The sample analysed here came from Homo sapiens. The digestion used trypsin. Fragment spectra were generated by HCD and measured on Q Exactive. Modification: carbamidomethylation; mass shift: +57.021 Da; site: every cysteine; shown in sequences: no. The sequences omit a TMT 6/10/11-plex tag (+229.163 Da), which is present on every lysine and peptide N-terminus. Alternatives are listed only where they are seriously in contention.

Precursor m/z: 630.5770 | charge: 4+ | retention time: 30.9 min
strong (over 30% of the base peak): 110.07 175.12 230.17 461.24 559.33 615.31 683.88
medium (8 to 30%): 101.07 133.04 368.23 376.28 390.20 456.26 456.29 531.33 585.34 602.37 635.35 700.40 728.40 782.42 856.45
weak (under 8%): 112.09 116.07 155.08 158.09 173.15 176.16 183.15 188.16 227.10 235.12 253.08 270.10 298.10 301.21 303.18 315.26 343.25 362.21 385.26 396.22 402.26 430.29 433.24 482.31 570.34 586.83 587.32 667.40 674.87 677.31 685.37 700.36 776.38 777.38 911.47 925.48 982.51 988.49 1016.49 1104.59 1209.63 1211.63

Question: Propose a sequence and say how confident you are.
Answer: CAPGLQCHPPKDDEAPLR 0.99

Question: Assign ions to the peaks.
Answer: imm Q 101.07; imm H 110.07; imm R-NH3 112.09; imm C(cam) 133.04; internal PG 155.08; y1-NH3 158.09; y1 175.12; tag ion 230.17; internal HP 235.12; internal CH-CO 270.10; internal CH 298.10; a1 362.21; y3-NH3 368.23; y3 385.26; b1 390.20; internal PGLQ 396.22; a2 433.24; y10+++ 456.26; y4 456.29; b2 461.24; internal PKD 570.34; y5 585.34; y8++ 586.83; a4 587.32; b4 615.31; y9++ 635.35; internal PPKD 667.40; y10-H2O++ 674.87; y10++ 683.88; internal PKDD 685.37; y6 700.36; a5 700.40; b5 728.40; internal PPKDD 782.42; b6 856.45; internal PPKDDE 911.47; a7 988.49; b7 1016.49

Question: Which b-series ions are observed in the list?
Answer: b1, b2, b4, b5, b6 and b7.